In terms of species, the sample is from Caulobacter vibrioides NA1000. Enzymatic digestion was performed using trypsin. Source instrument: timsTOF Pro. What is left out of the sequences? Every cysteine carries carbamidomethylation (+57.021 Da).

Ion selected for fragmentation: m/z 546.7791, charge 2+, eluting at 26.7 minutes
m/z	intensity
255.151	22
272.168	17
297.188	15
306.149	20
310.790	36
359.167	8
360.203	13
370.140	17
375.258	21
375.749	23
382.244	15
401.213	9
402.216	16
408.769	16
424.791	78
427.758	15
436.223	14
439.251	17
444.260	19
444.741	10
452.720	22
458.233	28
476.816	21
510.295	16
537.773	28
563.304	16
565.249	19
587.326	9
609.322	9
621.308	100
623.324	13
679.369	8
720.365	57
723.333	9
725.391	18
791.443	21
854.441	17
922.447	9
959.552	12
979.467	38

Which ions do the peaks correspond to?
y2+ (272.17), y8-H2O++ (452.72), y4+ (458.23), precursor-H2O++ (537.77), y5+ (621.31), y6+ (720.37), y8+ (922.45), y9+ (979.47)

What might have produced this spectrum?
LGAMVYDAPR
Match probability: 0.99

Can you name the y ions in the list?
y2, y4, y5, y6, y8 and y9.

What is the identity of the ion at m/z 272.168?
m/z 272.168 corresponds to y2+, i.e. the last 2 residues (PR), charge 1+.